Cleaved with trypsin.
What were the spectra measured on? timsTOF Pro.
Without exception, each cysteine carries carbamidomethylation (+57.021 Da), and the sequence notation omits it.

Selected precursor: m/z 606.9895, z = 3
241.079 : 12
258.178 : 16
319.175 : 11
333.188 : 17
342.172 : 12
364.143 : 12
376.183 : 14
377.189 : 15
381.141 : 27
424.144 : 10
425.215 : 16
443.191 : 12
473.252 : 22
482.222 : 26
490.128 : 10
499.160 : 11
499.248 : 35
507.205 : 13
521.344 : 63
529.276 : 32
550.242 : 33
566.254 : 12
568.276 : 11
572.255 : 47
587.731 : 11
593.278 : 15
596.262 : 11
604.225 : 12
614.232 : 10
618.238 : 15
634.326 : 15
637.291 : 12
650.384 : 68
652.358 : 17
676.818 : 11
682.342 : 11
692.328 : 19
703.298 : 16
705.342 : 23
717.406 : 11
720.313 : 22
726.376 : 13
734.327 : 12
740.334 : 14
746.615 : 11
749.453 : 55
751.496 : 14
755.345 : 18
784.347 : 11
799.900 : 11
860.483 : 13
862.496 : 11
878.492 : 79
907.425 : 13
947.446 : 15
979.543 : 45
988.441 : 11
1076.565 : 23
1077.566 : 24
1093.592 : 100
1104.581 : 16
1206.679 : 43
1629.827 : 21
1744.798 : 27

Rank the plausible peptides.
{"GLDNVNINTEVEFVKK": "almost certain"}

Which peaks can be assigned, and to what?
{"y(2)-NH3": 258.178, "VEF internal": 376.183, "DNVN internal": 443.191, "b(5)-NH3": 482.222, "b(5)": 499.248, "y(4)": 521.344, "b(6)-NH3": 596.262, "y(5)": 650.384, "b(7)": 726.376, "y(6)": 749.453, "y(7)-H2O": 860.483, "y(7)": 878.492, "y(8)": 979.543, "y(9)-NH3": 1076.565, "y(9)-NH3 isotope": 1077.566, "y(9)": 1093.592, "y(10)": 1206.679}

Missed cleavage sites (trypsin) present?
The peptide has 1, after K15.